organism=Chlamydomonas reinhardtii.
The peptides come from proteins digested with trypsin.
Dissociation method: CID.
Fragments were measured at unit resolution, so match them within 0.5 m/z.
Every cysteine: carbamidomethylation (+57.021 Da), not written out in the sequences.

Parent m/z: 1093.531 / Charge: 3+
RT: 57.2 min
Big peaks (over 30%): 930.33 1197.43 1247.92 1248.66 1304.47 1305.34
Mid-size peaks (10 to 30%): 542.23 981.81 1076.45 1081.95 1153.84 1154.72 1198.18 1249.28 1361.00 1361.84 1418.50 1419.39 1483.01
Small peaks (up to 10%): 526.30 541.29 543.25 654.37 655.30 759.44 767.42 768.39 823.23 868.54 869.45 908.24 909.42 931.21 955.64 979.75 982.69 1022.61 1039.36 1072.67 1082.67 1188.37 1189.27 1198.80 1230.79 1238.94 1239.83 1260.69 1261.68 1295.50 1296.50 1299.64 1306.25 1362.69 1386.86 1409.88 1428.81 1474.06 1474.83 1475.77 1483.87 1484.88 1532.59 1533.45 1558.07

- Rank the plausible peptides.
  {"QSVEDLLTSDNDFGIEENHLLEQYTLQK": "99%"}

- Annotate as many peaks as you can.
  541.29 is b5-H2O; 542.23 is b5-NH3; 543.25 is b5-NH3 M+1; 654.37 is b6-H2O; 655.30 is b6-NH3; 767.42 is b7-H2O; 768.39 is b7-NH3; 869.45 is b8-NH3; 908.24 is y15²⁺; 981.81 is y16²⁺; 1022.61 is y8; 1072.67 is b19²⁺; 1153.84 is y19²⁺; 1197.43 is y20²⁺; 1247.92 is y21²⁺; 1299.64 is b12-H2O; 1304.47 is y22²⁺; 1361.00 is y23²⁺; 1418.50 is y24²⁺; 1483.01 is y25²⁺; 1532.59 is y26²⁺